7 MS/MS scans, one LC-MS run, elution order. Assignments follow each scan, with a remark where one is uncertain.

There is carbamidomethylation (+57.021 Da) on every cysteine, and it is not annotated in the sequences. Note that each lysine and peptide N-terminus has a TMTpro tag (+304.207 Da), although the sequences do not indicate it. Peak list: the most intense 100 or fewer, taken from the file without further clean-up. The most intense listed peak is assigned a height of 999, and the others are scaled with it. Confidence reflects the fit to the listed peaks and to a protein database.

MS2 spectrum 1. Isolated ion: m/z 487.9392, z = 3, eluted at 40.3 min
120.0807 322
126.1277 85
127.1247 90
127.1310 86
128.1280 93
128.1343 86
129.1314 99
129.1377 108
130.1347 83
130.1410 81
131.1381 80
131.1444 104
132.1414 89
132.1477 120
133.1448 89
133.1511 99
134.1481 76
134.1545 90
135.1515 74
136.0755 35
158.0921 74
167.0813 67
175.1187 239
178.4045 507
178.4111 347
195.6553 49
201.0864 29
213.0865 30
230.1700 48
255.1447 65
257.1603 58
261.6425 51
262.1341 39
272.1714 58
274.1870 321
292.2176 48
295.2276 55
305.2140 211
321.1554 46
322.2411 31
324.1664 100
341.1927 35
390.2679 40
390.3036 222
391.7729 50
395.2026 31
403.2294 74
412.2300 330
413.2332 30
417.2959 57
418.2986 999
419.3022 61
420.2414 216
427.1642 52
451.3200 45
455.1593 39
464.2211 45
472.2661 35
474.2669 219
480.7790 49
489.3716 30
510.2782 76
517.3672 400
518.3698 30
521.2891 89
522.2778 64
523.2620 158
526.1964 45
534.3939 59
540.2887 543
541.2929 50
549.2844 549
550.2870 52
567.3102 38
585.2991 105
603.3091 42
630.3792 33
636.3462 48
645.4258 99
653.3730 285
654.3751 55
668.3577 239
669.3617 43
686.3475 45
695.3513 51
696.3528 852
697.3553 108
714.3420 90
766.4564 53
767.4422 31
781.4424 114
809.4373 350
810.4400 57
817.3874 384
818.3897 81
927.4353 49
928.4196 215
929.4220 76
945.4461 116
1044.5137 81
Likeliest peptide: IVQMT(-h2o)EAEVR
ID confidence: 85%
Marked peaks:
m/z 126.1277: tag reporter
m/z 127.1247: tag reporter
m/z 127.1310: tag reporter
m/z 128.1280: tag reporter
m/z 128.1343: tag reporter
m/z 129.1314: tag reporter
m/z 129.1377: tag reporter
m/z 130.1347: tag reporter
m/z 130.1410: tag reporter
m/z 131.1381: tag reporter
m/z 131.1444: tag reporter
m/z 132.1414: tag reporter
m/z 132.1477: tag reporter
m/z 133.1448: tag reporter
m/z 133.1511: tag reporter
m/z 134.1481: tag reporter
m/z 134.1545: tag reporter
m/z 135.1515: tag reporter
m/z 158.0921: y1-NH3
m/z 175.1187: y1
m/z 257.1603: y2-NH3
m/z 274.1870: y2
m/z 305.2140: tag ion
m/z 390.3036: a1
m/z 403.2294: y3
m/z 418.2986: b1
m/z 419.3022: b1 M+1
m/z 464.2211: y8-H2O²⁺
m/z 474.2669: y4
m/z 517.3672: b2
m/z 518.3698: b2 M+1
m/z 585.2991: y5-H2O
m/z 603.3091: y5
m/z 645.4258: b3
m/z 686.3475: y6
m/z 817.3874: y7
m/z 818.3897: y7 M+1
m/z 927.4353: y8-H2O
m/z 928.4196: y8-NH3
m/z 929.4220: y8-NH3 M+1
m/z 945.4461: y8
m/z 1044.5137: y9

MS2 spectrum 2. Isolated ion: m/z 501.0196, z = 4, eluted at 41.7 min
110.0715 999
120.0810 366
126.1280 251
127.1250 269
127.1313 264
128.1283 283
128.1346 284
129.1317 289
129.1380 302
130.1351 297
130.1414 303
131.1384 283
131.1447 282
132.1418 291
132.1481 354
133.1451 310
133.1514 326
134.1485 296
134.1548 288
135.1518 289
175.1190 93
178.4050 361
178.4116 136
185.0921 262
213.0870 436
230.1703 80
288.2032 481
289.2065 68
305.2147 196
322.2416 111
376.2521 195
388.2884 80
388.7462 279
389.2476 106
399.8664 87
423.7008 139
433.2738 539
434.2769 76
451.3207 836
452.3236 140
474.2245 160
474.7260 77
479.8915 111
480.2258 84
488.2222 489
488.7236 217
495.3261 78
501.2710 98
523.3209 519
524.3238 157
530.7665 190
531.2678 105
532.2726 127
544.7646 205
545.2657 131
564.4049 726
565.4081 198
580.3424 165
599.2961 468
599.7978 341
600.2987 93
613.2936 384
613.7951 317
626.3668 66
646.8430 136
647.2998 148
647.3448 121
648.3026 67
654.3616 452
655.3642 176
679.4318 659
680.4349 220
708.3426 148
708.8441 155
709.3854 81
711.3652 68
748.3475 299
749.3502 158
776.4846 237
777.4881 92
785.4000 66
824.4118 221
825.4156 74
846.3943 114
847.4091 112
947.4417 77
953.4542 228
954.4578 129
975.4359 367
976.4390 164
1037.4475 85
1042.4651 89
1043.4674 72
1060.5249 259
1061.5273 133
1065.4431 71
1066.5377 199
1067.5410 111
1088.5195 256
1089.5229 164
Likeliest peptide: no reliable match

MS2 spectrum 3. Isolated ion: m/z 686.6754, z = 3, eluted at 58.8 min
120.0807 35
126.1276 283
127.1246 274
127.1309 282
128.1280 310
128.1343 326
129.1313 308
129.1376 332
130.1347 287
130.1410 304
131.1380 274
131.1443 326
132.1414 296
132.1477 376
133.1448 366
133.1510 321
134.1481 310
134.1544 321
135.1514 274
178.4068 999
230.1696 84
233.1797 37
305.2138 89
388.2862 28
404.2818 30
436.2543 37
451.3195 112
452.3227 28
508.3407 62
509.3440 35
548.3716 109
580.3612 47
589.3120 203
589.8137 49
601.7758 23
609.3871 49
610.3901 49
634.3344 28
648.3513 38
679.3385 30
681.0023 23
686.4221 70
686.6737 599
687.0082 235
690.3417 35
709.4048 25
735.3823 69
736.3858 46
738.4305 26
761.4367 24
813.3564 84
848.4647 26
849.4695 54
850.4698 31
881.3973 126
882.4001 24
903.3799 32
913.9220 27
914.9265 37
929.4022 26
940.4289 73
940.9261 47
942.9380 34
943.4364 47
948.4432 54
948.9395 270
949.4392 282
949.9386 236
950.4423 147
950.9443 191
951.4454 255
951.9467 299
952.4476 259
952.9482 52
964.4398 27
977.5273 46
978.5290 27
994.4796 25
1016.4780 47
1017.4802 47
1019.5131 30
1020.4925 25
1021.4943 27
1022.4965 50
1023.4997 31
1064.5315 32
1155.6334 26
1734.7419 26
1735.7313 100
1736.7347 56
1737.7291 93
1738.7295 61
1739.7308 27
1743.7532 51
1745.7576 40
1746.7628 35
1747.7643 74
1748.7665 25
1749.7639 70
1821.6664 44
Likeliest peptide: no confident match

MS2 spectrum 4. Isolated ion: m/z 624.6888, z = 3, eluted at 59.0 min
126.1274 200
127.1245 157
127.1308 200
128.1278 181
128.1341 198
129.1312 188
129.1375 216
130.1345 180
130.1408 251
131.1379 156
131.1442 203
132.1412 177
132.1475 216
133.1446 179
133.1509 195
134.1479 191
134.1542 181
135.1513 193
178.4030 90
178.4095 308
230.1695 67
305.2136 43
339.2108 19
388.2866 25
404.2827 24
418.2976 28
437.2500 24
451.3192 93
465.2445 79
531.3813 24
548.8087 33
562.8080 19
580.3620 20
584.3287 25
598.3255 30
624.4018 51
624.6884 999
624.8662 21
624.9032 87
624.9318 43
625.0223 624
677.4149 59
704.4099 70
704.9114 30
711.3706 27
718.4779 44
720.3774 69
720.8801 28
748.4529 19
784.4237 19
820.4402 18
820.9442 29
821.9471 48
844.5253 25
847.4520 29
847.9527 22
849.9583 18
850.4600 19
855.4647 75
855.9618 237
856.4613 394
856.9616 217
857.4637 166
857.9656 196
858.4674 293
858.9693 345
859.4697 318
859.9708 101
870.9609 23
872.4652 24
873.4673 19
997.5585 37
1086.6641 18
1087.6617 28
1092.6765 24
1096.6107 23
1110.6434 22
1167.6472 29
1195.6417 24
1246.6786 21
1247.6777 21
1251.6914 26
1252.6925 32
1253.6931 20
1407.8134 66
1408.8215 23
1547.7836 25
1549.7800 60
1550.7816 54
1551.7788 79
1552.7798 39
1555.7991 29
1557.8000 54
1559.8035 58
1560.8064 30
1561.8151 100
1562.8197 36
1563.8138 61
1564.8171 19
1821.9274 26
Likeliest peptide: no peptide assigned

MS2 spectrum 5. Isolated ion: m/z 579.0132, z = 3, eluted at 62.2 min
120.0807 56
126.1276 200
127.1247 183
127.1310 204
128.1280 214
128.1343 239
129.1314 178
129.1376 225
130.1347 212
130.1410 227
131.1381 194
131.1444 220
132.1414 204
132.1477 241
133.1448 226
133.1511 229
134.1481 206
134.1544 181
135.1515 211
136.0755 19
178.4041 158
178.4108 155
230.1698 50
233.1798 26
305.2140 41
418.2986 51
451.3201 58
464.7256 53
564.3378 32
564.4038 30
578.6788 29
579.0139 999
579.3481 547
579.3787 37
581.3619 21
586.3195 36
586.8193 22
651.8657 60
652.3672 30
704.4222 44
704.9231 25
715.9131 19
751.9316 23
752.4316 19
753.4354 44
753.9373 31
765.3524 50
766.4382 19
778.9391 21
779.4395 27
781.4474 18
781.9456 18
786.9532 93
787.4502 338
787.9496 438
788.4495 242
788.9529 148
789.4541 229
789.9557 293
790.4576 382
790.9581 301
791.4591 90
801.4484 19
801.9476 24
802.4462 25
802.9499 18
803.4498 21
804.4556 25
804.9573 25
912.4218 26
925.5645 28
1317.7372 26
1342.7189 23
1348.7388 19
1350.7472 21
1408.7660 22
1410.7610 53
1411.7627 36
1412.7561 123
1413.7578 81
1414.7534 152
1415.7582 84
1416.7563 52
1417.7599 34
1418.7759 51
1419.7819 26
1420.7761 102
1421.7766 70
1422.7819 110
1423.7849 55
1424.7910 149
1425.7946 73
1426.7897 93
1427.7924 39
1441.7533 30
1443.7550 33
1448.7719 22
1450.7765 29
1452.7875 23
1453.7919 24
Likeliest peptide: LYQTPLELK plus a sodium ion in place of a proton (+21.982 Da), site not determined
ID confidence: 40%
Marked peaks:
m/z 126.1276: tag reporter
m/z 127.1247: tag reporter
m/z 127.1310: tag reporter
m/z 128.1280: tag reporter
m/z 128.1343: tag reporter
m/z 129.1314: tag reporter
m/z 129.1376: tag reporter
m/z 130.1347: tag reporter
m/z 130.1410: tag reporter
m/z 131.1381: tag reporter
m/z 131.1444: tag reporter
m/z 132.1414: tag reporter
m/z 132.1477: tag reporter
m/z 133.1448: tag reporter
m/z 133.1511: tag reporter
m/z 134.1481: tag reporter
m/z 134.1544: tag reporter
m/z 135.1515: tag reporter
m/z 136.0755: Imm-Y
m/z 305.2140: tag ion
m/z 418.2986: b1
m/z 451.3201: y1
m/z 564.4038: y2
m/z 579.0139: parent³⁺
m/z 579.3481: parent³⁺ M+1
m/z 581.3619: b2
m/z 925.5645: y5
m/z 1317.7372: y8

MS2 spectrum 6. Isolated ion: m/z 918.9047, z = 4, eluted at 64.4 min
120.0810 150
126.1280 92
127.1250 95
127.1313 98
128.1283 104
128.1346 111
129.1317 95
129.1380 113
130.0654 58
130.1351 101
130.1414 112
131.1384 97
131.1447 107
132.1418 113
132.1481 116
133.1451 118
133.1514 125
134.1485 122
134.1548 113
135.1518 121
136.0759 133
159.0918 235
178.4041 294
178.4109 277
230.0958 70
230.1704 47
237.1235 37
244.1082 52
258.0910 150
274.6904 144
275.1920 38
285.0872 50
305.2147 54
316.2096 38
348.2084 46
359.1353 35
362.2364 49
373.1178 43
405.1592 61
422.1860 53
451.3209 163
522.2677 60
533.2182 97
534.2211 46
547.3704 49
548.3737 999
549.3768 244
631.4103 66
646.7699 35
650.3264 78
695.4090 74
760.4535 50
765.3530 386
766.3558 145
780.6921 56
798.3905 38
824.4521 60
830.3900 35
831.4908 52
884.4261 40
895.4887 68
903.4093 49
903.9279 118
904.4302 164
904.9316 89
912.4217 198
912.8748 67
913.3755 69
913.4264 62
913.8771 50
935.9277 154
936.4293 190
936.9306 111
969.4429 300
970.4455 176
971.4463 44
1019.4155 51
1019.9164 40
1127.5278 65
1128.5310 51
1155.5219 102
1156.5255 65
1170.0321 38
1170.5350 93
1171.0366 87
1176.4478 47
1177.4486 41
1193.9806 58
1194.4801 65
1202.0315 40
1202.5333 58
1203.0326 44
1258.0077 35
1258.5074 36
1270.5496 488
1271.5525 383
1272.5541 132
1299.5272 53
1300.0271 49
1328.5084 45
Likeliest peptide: GCQDFGWDPCFQPDGYEQTYAEMPK with a potassium ion in place of a proton (+37.956 Da) (unlocalised)
ID confidence: 90%
Marked peaks:
m/z 120.0810: Imm-F
m/z 126.1280: tag reporter
m/z 127.1250: tag reporter
m/z 127.1313: tag reporter
m/z 128.1283: tag reporter
m/z 128.1346: tag reporter
m/z 129.1317: tag reporter
m/z 129.1380: tag reporter
m/z 130.1351: tag reporter
m/z 130.1414: tag reporter
m/z 131.1384: tag reporter
m/z 131.1447: tag reporter
m/z 132.1418: tag reporter
m/z 132.1481: tag reporter
m/z 133.1451: tag reporter
m/z 133.1514: tag reporter
m/z 134.1485: tag reporter
m/z 134.1548: tag reporter
m/z 135.1518: tag reporter
m/z 136.0759: Imm-Y
m/z 159.0918: Imm-W
m/z 230.0958: int PC-CO
m/z 244.1082: int GW
m/z 258.0910: int PC
m/z 274.6904: y2²⁺
m/z 275.1920: y2²⁺ M+1
m/z 305.2147: tag ion
m/z 359.1353: int GWD
m/z 362.2364: b1
m/z 373.1178: int DPC
m/z 405.1592: int PCF
m/z 451.3209: y1
m/z 522.2677: b2
m/z 533.2182: int PCFQ
m/z 534.2211: int PCFQ M+1
m/z 548.3737: y2
m/z 549.3768: y2 M+1
m/z 650.3264: b3
m/z 765.3530: b4
m/z 766.3558: b4 M+1
m/z 884.4261: a5
m/z 912.4217: b5
m/z 913.4264: b5 M+1
m/z 969.4429: b6
m/z 970.4455: b6 M+1
m/z 971.4463: b6 M+2
m/z 1127.5278: a7
m/z 1128.5310: a7 M+1
m/z 1155.5219: b7
m/z 1156.5255: b7 M+1
m/z 1202.0315: y17²⁺
m/z 1202.5333: y17²⁺ M+1
m/z 1203.0326: y17²⁺ M+2
m/z 1270.5496: b8
m/z 1271.5525: b8 M+1
m/z 1272.5541: b8 M+2

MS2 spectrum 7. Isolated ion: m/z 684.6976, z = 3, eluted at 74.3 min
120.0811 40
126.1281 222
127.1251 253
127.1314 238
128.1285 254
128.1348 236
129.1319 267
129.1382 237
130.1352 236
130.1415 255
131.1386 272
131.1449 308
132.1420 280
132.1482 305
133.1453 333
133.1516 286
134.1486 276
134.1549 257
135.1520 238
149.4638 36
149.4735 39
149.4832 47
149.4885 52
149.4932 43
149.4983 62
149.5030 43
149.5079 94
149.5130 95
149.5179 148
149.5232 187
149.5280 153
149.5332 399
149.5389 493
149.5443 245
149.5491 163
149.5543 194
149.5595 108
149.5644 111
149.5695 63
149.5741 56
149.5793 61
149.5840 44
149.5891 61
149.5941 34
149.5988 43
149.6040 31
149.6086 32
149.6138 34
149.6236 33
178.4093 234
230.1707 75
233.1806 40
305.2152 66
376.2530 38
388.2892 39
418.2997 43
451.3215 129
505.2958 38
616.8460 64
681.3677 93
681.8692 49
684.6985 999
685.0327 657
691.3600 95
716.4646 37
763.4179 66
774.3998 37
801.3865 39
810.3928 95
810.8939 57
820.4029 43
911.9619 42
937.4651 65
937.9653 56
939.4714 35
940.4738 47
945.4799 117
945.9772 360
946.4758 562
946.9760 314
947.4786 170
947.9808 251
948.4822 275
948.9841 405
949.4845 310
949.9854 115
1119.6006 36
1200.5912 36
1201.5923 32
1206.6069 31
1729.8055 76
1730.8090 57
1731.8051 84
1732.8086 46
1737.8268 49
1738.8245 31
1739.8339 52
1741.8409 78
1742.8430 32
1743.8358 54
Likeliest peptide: AEADEIFQELEK, carrying a sodium ion in place of a proton (+21.982 Da) at an undetermined site
ID confidence: 40%
Marked peaks:
m/z 120.0811: Imm-F
m/z 126.1281: tag reporter
m/z 127.1251: tag reporter
m/z 127.1314: tag reporter
m/z 128.1285: tag reporter
m/z 128.1348: tag reporter
m/z 129.1319: tag reporter
m/z 129.1382: tag reporter
m/z 130.1352: tag reporter
m/z 130.1415: tag reporter
m/z 131.1386: tag reporter
m/z 131.1449: tag reporter
m/z 132.1420: tag reporter
m/z 132.1482: tag reporter
m/z 133.1453: tag reporter
m/z 133.1516: tag reporter
m/z 134.1486: tag reporter
m/z 134.1549: tag reporter
m/z 135.1520: tag reporter
m/z 305.2152: tag ion
m/z 376.2530: b1
m/z 451.3215: y1
m/z 505.2958: b2
m/z 616.8460: y7²⁺
m/z 681.3677: y8²⁺
m/z 681.8692: y8²⁺ M+1
m/z 684.6985: parent³⁺
m/z 685.0327: parent³⁺ M+1
m/z 691.3600: b4
m/z 774.3998: y10²⁺
m/z 820.4029: b5
m/z 1119.6006: y6

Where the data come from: The sample comes from Homo sapiens. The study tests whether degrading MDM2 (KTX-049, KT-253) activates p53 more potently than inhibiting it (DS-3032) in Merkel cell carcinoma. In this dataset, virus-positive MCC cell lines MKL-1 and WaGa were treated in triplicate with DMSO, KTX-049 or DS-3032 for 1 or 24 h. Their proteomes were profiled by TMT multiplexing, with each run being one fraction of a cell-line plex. Proteolysis: trypsin. The instrument in this experiment was Orbitrap Fusion Lumos; ions were fragmented by HCD.